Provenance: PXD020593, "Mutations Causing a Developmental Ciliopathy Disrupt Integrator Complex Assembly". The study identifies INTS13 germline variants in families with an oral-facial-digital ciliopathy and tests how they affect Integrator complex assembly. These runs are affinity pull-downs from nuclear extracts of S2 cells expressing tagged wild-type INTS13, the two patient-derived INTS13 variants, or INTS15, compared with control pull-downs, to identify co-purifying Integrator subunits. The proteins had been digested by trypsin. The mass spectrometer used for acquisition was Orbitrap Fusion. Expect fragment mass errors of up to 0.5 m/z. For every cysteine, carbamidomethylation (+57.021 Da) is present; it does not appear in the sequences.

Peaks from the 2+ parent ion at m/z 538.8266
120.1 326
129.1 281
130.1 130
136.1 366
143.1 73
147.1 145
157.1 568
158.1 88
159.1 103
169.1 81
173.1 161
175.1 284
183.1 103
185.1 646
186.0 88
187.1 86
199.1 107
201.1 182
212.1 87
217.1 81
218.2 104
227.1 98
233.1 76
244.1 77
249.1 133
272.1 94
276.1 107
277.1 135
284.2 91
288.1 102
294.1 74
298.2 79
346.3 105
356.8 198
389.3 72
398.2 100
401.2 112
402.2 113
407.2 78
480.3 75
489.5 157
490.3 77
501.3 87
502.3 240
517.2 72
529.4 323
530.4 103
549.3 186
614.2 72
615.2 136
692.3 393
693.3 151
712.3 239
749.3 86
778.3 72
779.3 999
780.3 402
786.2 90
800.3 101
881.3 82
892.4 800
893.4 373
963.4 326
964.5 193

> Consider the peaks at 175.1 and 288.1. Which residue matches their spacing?
That is a gap of 113.0, so it matches leucine or isoleucine (L/I) (residue mass 113.1).

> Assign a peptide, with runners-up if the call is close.
LALSYQIIR - 99%

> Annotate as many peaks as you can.
y1 +R: 175.1
y2 +I: 288.1
y3 +I: 401.2
y4 +Q: 529.4
y5 +Y: 692.3
y6 +S: 779.3
y7 +L: 892.4
y8 +A: 963.4
b2 +LA: 185.1
b3 +L: 298.2
a2: 157.1
Y immonium: 136.1
y4 13C: 530.4
y5 13C: 693.3
y6 13C: 780.3
y7 13C: 893.4
y8 13C: 964.5

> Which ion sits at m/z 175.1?
At m/z 175.1 the ion is y1, which denotes the last residue (R), charge 1+.

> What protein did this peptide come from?
Mediator of RNA polymerase II transcription subunit 24 (MED24, Q9VSF2, Drosophila melanogaster), residues 666 to 674.

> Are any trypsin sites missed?
No missed sites.